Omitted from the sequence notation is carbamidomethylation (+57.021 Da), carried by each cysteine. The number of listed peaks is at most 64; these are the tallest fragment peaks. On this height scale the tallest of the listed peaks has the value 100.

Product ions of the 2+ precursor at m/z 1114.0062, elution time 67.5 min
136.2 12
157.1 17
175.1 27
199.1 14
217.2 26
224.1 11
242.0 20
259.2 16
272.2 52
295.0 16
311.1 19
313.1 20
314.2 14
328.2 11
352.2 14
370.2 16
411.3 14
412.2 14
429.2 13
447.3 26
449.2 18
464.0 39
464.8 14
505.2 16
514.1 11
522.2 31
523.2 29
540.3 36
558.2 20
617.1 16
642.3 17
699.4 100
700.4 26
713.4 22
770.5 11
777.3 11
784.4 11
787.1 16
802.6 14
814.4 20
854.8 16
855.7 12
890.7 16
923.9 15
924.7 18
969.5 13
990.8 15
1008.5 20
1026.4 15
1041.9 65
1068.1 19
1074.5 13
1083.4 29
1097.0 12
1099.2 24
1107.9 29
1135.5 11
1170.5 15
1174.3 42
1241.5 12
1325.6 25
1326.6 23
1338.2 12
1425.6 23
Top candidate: TSGPSQPFPSASGPDDGPSWPR
How sure: 99%
Modifications: none | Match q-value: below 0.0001 | Species: Mycolicibacterium smegmatis | Residues the ladder does not order: T1-Q6, P9-S10, P14-D15, P18-W20
Ions assigned: 175.1 -> y1, 272.2 -> y2, 642.3 -> y5, 699.4 -> y6, 814.4 -> y7, 1026.4 -> y9, 1083.4 -> y10, 1170.5 -> y11, 1241.5 -> y12, 1425.6 -> y14, 713.4 -> y14^2, 787.1 -> y15^2, 558.2 -> b6, 157.1 -> y1-18, 1008.5 -> y9-18, 412.2 -> b5-18, 540.3 -> b6-18, 784.4 -> b8-18, 969.5 -> b10-17, 700.4 -> y6 isotope

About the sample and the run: Taxon: Mycolicibacterium smegmatis. Conditions of this sample: material: whole cells; medium: Middlebrook 7H9; time: mid-exponential phase (OD600 0.8); genotype: nagA deletion mutant. For digestion, trypsin was used. MS used: Orbitrap Fusion. Fragment masses are of low resolution, good to about 0.5 m/z.